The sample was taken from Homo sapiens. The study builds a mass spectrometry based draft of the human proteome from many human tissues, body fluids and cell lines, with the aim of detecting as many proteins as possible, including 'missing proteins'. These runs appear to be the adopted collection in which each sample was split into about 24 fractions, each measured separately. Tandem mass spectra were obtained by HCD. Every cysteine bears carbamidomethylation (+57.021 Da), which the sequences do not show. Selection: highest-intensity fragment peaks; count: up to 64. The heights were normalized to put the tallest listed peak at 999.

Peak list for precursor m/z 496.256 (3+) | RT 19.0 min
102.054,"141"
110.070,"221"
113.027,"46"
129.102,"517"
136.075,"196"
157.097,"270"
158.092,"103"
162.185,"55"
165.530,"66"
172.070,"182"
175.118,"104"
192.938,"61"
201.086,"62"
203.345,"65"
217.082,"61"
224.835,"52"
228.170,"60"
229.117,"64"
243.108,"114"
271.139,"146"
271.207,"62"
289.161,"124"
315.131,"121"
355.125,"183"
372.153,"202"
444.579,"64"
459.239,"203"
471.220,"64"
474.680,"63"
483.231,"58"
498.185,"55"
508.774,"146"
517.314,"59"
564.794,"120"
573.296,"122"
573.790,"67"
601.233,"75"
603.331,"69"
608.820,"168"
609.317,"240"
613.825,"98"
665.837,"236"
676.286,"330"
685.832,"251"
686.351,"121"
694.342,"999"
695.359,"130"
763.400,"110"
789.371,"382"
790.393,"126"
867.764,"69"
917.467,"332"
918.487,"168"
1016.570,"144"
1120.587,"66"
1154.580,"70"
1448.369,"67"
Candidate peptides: {"VGNAEVKLEEENR": "firm, 99%"}
Formula: C61H103N19O24 | Protein match: B-cell receptor-associated protein 31 (BCAP31, P51572) | Location: 170-182 | Neutral mass: 1485.746 Da | Residues whose order the peaks leave open: none
Matched peaks:
- 102.054: immonium E
- 129.102: a2
- 157.097: b2
- 158.092: y1-NH3
- 172.070: internal-GN
- 175.118: y1
- 201.086: internal-AE
- 228.170: internal-VK
- 229.117: internal-EV
- 243.108: internal-GNA
- 271.139: b3
- 289.161: y2
- 315.131: internal-NAE
- 372.153: internal-GNAE
- 459.239: y7++
- 471.220: b5
- 508.774: y8++
- 573.296: y9++
- 608.820: y10++
- 609.317: y10++ 13C
- 665.837: y11++
- 676.286: y5
- 685.832: y12-NH3++
- 694.342: y12++
- 789.371: y6
- 917.467: y7